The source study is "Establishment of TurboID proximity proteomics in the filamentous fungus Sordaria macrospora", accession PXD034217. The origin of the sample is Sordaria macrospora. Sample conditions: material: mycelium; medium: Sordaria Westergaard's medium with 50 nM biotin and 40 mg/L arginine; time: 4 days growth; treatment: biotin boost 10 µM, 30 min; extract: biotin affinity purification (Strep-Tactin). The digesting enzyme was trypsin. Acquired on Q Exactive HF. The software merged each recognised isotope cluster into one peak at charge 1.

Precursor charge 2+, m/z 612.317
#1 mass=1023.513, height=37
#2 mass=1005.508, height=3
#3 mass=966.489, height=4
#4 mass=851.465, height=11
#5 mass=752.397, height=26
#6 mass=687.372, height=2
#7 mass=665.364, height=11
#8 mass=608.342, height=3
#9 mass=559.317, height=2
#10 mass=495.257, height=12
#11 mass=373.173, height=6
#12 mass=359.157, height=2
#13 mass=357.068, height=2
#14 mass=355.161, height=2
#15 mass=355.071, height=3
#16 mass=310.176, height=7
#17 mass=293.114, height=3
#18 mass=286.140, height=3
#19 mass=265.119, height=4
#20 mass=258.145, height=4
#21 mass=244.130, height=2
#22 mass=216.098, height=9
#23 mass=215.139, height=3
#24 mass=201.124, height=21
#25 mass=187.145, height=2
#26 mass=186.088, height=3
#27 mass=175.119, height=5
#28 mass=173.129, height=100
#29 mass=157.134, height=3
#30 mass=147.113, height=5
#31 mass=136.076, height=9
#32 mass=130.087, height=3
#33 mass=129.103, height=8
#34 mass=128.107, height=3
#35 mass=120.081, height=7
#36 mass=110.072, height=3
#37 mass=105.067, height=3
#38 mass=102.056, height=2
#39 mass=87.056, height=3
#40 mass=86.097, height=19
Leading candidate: SIGDVSGLGQYK - 99%
Calculated mass: 1222.6194 Da | Source protein: Ubiquitin-activating enzyme E1 1 (SMACR_01774, A0A8S9A3E3) | Termini: one end was not made by the enzyme
Assigned peaks:
mz,ion
86.097,imm L/I
129.103,y1-H2O
130.087,y1-NH3
136.076,imm Y
147.113,y1
173.129,a2
186.088,int GQ
201.124,b2
244.130,int VSG
258.145,b3
286.140,int IGD
310.176,y2
355.161,b4-H2O
359.157,int GDVS
373.173,b4
495.257,y4
608.342,y5
665.364,y6
752.397,y7
851.465,y8
966.489,y9
1005.508,y10-H2O
1023.513,y10